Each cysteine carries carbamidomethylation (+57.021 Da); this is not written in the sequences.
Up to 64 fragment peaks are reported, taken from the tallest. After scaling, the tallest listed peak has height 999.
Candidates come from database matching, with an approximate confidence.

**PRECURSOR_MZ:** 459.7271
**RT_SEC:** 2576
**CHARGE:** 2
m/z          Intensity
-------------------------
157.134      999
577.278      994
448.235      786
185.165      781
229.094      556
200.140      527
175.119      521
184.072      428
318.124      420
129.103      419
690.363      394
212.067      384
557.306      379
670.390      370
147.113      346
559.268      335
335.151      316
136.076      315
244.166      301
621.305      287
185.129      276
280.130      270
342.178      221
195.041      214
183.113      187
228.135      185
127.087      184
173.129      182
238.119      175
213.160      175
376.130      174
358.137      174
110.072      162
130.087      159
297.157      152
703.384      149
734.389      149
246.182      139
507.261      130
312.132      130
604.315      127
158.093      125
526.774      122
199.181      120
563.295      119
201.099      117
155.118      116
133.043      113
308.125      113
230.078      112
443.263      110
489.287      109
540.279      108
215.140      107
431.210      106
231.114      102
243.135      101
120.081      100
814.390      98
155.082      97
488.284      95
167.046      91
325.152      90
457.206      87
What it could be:
1. NNIEICR	0.99
Mods: only the fixed ones
Molecular formula: C36H63N13O13S
Theoretical neutral mass: 917.4389 Da
Precursor mass error: +0.8 ppm
Explained intensity: 34%
Bond coverage: 5 of 6
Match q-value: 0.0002
Protein: Methyltransferase domain protein (HMPREF0397_0624, D5RBN9)
Residues: 501-507
Species: Fusobacterium nucleatum
Observed mass: 917.440 Da
Annotated peaks: 577.278 (y4), 448.235 (y3), 229.094 (b2), 175.119 (y1), 318.124 (y2-NH3), 690.363 (y5), 212.067 (b2-NH3), 559.268 (y4-H2O), 335.151 (y2), 342.178 (b3), 158.093 (y1-NH3), 201.099 (a2), 133.043 (immonium C(cam)), 431.210 (y3-NH3), 325.152 (b3-NH3)

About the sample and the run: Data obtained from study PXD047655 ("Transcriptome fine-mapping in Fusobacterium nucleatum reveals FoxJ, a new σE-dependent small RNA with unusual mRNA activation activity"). The sample was sourced from Fusobacterium nucleatum subsp. nucleatum ATCC 23726. Proteolysis: trypsin. Instrument: Orbitrap Fusion, HCD.